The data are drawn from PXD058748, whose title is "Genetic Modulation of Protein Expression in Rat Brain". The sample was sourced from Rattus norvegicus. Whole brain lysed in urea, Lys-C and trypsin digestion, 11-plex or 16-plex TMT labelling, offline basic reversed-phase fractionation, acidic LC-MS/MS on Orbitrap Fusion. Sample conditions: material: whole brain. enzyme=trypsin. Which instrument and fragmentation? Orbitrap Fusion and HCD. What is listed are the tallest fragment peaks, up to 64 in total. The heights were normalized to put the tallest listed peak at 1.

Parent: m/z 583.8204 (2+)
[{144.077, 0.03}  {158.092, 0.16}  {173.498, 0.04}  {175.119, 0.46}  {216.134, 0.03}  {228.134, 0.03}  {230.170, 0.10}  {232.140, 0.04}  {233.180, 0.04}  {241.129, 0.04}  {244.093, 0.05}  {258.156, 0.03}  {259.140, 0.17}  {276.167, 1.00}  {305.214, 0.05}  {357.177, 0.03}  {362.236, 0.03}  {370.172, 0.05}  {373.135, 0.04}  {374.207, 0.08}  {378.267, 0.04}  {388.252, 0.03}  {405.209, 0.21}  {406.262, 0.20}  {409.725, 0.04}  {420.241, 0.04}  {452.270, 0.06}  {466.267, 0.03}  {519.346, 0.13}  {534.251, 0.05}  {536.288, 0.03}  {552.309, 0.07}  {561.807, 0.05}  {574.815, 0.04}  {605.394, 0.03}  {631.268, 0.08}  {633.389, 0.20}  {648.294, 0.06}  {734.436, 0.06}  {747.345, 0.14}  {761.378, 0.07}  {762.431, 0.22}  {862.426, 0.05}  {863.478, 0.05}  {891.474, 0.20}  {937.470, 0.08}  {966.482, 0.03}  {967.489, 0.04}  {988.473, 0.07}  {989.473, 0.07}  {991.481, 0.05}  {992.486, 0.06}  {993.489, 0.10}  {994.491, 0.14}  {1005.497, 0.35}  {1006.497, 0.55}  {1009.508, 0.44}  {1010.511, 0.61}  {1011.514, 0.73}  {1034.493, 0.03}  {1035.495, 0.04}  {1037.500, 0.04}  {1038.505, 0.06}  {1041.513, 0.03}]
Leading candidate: [TMTpro]-TLNEETR
Estimated confidence: very strong, 99%
PTMs: a TMTpro tag on the N-terminus
Molecular formula: C42[13C]7H84N12[15N]2O18
Calculated mass: 1165.6264 Da
Explained intensity: 45%
Bond coverage: 6 of 6
Protein: ATPase family AAA domain-containing protein 3A (Atad3a, Q3KRE0)
Location: 117-123
Organism: Rattus norvegicus
Observed mass: 1165.626 Da
Order not fixed by the main ion series: none
Fragment ions: 276.167 is y2, 175.119 is y1, 762.431 is b4, 405.209 is y3, 406.262 is b1, 633.389 is b3, 891.474 is b5, 259.140 is y2-NH3, 158.092 is y1-NH3, 519.346 is b2, 631.268 is y5-NH3, 761.378 is y6, 734.436 is a4, 648.294 is y5, 244.093 is int(NE), 863.478 is a5, 534.251 is y4, 305.214 is whole tag, 373.135 is int(NEE), 574.815 is parent-H2O++, 378.267 is a1, 228.134 is int(LN), 605.394 is a3, 258.156 is y2-H2O, 357.177 is int(LNE)